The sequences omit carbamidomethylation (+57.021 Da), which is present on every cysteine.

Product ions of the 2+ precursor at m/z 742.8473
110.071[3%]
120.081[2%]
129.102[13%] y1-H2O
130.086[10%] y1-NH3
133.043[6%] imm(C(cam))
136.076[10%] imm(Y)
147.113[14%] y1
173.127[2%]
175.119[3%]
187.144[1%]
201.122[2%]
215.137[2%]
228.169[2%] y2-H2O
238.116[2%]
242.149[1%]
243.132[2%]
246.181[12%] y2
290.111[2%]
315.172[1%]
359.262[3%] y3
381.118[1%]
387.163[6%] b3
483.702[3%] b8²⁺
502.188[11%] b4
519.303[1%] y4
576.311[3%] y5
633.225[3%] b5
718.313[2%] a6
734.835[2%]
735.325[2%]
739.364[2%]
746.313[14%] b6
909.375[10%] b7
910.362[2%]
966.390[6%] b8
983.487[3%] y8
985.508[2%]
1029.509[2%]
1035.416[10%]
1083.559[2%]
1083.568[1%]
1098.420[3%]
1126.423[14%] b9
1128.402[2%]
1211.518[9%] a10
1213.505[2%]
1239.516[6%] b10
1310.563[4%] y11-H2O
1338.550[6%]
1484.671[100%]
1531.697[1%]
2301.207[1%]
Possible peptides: {"RDDDMLYGCIVK": 0.99}
Calculated monoisotopic mass: 1483.6799 Da | Mass error: +0.1 ppm | Intensity explained: 50% | Bonds covered: 9 of 11 | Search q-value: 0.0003 | From protein: UspA domain-containing protein (NEMVEDRAFT_v1g242155, A7S1B4) | Residues: 28-39 | Order not shown by the fragments: R1-D3

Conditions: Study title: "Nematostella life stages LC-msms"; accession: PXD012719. Taxonomy: Nematostella vectensis. Digestion enzyme: trypsin. Note that the instrument was Q Exactive. Fragments with a clear isotope pattern were recalculated as singly charged ions.